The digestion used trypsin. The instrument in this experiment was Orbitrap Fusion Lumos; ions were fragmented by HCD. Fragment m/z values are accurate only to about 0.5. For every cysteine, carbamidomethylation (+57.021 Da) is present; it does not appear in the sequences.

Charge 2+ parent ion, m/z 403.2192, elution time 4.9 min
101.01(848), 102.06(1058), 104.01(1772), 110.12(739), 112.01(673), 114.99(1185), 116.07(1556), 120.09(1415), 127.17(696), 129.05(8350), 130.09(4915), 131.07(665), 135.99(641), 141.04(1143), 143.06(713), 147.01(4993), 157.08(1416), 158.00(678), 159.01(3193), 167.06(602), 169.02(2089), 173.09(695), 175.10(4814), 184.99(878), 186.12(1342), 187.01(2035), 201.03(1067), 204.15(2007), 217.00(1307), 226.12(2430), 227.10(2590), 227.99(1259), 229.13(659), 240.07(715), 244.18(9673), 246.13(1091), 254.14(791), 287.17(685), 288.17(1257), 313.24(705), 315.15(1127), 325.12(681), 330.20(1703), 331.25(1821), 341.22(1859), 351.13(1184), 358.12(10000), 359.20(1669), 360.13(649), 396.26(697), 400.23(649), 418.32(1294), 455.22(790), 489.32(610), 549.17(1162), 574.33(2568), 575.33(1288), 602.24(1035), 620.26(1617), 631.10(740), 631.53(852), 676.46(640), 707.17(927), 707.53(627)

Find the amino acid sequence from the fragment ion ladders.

Neutral mass 804.424 Da (precursor m/z 403.2192, 2+).

y-ion series, C-terminus onward, starting at 19.018 (water plus a proton):
y1 147.01: +127.99 = K/Q
y2 204.15: +57.14 = G
y3 351.13: +146.98 = F
Interval from the last y ion to the full peptide (MH+): 454.30 = a stretch that the mass alone does not identify

b series | from N-terminus | start H+ (1.007):
b2 244.18: +243.17 = tentatively D + K/Q, or E + N, or G + W, or R + S, order unknown
b3 358.12: +113.94 = N
b4 455.22: +97.10 = P
b5 602.24: +147.02 = F
Delta mass, final b ion to full peptide (MH+ minus water): 185.18 = tentatively A + N, or G + K/Q, order unknown

These steps get as far as {243.17}NPFG(K/Q), leaving the gaps open.

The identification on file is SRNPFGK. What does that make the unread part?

Gap 243.17 -> SR (243.133)
Peptide mass: 804.424 Da (calculated).

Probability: 99%
Identified fragments: [(120.09, "Imm-F"), (129.05, "y1-H2O"), (147.01, "y1"), (186.12, "y2-H2O"), (187.01, "y2-NH3"), (204.15, "y2"), (226.12, "b2-H2O"), (227.10, "b2-NH3"), (244.18, "b2"), (330.20, "a3"), (341.22, "b3-NH3"), (351.13, "y3"), (358.12, "b3"), (359.20, "b3 isotope"), (455.22, "b4"), (602.24, "b5")]